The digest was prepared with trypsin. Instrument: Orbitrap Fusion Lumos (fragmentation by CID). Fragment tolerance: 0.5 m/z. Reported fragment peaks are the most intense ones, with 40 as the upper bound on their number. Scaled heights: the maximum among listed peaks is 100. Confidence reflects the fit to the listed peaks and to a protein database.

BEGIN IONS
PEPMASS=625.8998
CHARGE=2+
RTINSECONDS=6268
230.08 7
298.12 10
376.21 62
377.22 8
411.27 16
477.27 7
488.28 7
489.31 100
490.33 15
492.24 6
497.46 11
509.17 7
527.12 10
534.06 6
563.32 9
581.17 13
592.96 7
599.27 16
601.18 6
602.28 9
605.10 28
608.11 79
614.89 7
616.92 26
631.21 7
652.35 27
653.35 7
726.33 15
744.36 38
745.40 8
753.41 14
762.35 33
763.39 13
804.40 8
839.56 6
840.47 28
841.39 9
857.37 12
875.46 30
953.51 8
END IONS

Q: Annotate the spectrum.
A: 298.12 is b3; 376.21 is y1; 411.27 is b4; 477.27 is y6^2+; 489.31 is y2; 490.33 is y2 M+1; 534.06 is y7^2+; 599.27 is b6; 616.92 is p-18^2+; 652.35 is y3; 653.35 is y3 M+1; 744.36 is b7-18; 745.40 is b7-18 M+1; 753.41 is y4; 762.35 is b7; 763.39 is b7 M+1; 840.47 is y5; 841.39 is y5 M+1; 857.37 is b8-18; 875.46 is b8; 953.51 is y6

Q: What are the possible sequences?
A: ALLLSTYIK[+229.1629] (99%)